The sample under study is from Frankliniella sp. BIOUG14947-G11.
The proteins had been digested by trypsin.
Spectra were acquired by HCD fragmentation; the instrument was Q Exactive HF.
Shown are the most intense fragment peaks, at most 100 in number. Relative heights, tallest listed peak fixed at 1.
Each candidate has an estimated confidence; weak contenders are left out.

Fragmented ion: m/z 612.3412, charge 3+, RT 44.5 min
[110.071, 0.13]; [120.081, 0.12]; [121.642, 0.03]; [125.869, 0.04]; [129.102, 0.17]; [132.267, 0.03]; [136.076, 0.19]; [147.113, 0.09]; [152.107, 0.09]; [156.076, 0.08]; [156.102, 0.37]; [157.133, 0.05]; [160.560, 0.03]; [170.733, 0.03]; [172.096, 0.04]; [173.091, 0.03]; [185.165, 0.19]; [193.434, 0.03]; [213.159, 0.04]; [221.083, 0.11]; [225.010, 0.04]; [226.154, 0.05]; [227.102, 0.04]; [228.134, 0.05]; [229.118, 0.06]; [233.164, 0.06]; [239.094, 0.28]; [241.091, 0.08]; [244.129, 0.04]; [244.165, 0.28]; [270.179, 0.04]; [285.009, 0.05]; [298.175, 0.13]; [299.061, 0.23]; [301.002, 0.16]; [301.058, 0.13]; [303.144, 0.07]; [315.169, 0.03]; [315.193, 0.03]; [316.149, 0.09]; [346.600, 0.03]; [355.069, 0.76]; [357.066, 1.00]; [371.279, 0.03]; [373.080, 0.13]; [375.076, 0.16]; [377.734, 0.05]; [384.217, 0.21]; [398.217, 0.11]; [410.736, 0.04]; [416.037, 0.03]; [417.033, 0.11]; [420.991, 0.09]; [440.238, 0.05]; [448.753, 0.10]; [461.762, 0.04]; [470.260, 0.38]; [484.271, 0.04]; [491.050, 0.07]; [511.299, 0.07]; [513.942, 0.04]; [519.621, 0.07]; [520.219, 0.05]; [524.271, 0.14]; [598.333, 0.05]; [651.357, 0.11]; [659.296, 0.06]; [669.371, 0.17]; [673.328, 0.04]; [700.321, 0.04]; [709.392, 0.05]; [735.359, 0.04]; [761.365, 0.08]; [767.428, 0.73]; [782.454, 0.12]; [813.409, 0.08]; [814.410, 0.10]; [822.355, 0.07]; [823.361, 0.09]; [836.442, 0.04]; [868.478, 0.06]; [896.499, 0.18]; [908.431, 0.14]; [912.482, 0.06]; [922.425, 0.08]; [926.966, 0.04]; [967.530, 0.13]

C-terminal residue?
Lysine, i.e. K.

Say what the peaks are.
110.071 [H immonium], 120.081 [F immonium], 129.102 [y1-H2O], 147.113 [y1], 226.154 [y2-H2O], 233.164 [a2], 244.165 [y2], 384.217 [y6 2+], 398.217 [b3], 440.238 [b8-NH3 2+], 448.753 [b8 2+], 470.260 [y4], 484.271 [b9 2+], 511.299 [b4], 524.271 [internal PK[Lactyl]PE], 598.333 [b5], 651.357 [b6-H2O], 669.371 [b6], 767.428 [y6], 782.454 [b7], 836.442 [b15-NH3 2+], 868.478 [y7], 896.499 [b8], 967.530 [b9]

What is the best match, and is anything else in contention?
#1 FIHLSALNATPK[Lactyl]PEPK | fairly high

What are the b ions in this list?
b3, b4, b5, b6, b7, b8 and b9.

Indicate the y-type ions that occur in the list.
y1, y2, y4, y6 and y7.

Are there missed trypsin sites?
No missed sites.

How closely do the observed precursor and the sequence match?
The calculated m/z is 612.3402, so the error is +1.6 ppm.